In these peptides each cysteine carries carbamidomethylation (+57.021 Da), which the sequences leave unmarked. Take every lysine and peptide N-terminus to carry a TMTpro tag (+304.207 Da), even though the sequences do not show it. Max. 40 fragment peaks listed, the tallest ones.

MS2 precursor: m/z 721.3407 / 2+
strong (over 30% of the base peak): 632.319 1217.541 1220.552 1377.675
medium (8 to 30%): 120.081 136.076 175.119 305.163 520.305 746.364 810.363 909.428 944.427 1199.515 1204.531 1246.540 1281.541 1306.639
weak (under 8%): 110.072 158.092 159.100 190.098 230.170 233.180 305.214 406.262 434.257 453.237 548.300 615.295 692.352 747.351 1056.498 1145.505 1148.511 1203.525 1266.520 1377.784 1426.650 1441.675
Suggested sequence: ENM[Oxidation]DYFFR [0.99]
Mods: oxidation on M3; Formula: C59[13C]7H93N13[15N]2O19S; Error: +0.0 ppm; Explained intensity: 39%; Bonds covered: 5 of 7; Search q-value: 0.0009; Order taken from the database: Y5-F7
Matched peaks: {"Imm-F": 120.081, "Imm-Y": 136.076, "y1-NH3": 158.092, "y1": 175.119, "y2-NH3": 305.163, "cleaved tag": 305.214, "a1": 406.262, "b1": 434.257, "a2": 520.305, "b2": 548.300, "y4-NH3": 615.295, "y4": 632.319, "b4-CH4SO": 746.364, "y5": 747.351, "b4": 810.363, "b5-CH4SO": 909.428, "y7-CH4SO": 944.427, "b6-CH4SO": 1056.498, "prec": 1441.675}

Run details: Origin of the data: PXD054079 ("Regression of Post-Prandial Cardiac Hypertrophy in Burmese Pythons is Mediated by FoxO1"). Organism of origin: Python bivittatus. Sample details: material: heart ventricle tissue; mixed: pooled feeding timepoints (TMT multiplex). Protein digestion was performed with trypsin. Analysis was carried out on Q Exactive HF-X. Multiply charged fragments may be listed at their singly charged m/z, since the data were charge-deconvoluted.